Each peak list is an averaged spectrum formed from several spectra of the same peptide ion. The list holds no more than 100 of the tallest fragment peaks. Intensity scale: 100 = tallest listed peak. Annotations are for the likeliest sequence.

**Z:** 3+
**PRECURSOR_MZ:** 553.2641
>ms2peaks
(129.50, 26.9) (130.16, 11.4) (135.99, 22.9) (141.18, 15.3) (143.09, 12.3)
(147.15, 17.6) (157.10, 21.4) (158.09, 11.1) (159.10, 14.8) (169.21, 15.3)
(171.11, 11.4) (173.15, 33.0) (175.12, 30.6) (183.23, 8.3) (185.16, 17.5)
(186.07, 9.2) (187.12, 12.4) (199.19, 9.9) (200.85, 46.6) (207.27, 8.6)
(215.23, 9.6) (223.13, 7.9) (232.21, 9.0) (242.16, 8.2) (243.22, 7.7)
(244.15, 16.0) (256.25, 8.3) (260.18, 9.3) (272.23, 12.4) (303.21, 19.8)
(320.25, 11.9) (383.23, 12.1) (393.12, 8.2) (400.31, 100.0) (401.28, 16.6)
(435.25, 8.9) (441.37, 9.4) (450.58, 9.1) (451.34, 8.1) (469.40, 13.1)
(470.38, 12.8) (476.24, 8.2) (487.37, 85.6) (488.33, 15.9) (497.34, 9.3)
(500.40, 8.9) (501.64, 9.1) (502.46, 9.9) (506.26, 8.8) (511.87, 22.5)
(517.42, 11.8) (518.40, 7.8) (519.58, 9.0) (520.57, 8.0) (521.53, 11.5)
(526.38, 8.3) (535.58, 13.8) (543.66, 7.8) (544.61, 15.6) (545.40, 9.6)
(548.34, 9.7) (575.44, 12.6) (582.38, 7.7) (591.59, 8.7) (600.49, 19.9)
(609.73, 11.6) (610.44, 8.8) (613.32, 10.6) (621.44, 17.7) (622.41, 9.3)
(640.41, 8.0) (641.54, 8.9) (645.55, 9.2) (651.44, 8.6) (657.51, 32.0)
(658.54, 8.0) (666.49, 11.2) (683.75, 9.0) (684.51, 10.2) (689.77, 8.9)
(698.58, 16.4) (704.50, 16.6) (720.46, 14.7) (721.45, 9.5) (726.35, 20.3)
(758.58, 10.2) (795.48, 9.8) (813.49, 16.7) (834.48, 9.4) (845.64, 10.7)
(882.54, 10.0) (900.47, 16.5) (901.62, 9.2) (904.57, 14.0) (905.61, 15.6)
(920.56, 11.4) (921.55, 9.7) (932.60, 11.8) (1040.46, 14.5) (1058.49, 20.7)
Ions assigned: 175.12 is y1, 200.85 is y4^2, 215.23 is y2-NH3, 232.21 is y2, 242.16 is b3-H2O, 260.18 is b3, 303.21 is y3, 400.31 is y4, 401.28 is y4 iso1, 476.24 is b5, 487.37 is y5, 488.33 is y5 iso1, 582.38 is y6-H2O, 600.49 is y6, 613.32 is b6, 657.51 is y7, 658.54 is y7 iso1, 726.35 is b7, 758.58 is y8, 813.49 is b8, 900.47 is b9, 901.62 is b9 iso1, 932.60 is y10, 1058.49 is b11
Top candidate: GSDTDHLSSTGLSPAGR
Match confidence: secure
Formula: C66H108N22O28
Intensity explained: 37%
Bond coverage: 13 of 16
Residues whose order the peaks leave open: G1-D3, T4-D5

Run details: The biological material was derived from Zea mays. MS2 fragmentation method: HCD. Fragment masses are of low resolution, good to about 0.5 m/z.